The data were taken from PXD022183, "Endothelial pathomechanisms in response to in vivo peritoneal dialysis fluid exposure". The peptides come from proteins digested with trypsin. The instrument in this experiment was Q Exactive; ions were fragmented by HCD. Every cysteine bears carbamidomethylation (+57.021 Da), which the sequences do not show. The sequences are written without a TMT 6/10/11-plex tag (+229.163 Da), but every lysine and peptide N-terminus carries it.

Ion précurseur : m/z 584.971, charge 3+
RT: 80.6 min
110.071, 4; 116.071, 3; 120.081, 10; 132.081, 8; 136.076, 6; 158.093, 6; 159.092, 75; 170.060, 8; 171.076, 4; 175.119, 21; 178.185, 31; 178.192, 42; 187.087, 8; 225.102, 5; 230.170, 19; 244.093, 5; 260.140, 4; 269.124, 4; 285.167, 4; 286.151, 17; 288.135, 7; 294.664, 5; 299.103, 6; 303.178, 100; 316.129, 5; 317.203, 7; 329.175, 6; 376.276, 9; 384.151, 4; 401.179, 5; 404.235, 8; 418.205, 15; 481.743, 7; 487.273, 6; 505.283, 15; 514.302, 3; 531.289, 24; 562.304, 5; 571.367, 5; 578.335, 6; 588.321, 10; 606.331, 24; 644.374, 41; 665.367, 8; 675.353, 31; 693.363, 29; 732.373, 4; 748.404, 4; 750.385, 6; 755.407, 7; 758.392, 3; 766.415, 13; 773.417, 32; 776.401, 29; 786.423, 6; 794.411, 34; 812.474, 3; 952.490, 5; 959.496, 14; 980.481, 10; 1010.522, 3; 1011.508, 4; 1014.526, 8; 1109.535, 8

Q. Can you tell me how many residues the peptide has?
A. 13 amino acid residues.

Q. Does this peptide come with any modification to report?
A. No, nothing to report.

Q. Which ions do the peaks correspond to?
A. 175.119 = y1 +R, 303.178 = y2 +Q, 418.205 = y3 +D, 531.289 = y4 +L, 644.374 = y5 +L, 773.417 = y6 +E, 959.496 = y7 +W, 317.203 = b1 +S, 404.235 = b2 +S, 505.283 = b3 +T, 606.331 = b4 +T, 693.363 = b5 +S, 794.411 = b6 +T, 980.481 = b7 +W, 1109.535 = b8 +E, 158.093 = y1-NH3, 285.167 = y2-H2O, 286.151 = y2-NH3, 401.179 = y3-NH3, 755.407 = y6-H2O, 487.273 = b3-H2O, 588.321 = b4-H2O, 675.353 = b5-H2O, 776.401 = b6-H2O, 578.335 = a4, 665.367 = a5, 766.415 = a6, 952.490 = a7, 244.093 = internal-DQ, 260.140 = internal-TW-CO, 288.135 = internal-TW, 316.129 = internal-WE, 159.092 = imm(W), 230.170 = intact tag

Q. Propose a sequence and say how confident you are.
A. SSTTSTWELLDQR (confidence 0.99)

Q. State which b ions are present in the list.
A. b1, b2, b3, b4, b5, b6, b7 and b8.

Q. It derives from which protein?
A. Probable cysteine--tRNA ligase, mitochondrial (CARS2, Q9HA77), residues 544 to 556.

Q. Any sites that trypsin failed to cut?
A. Zero.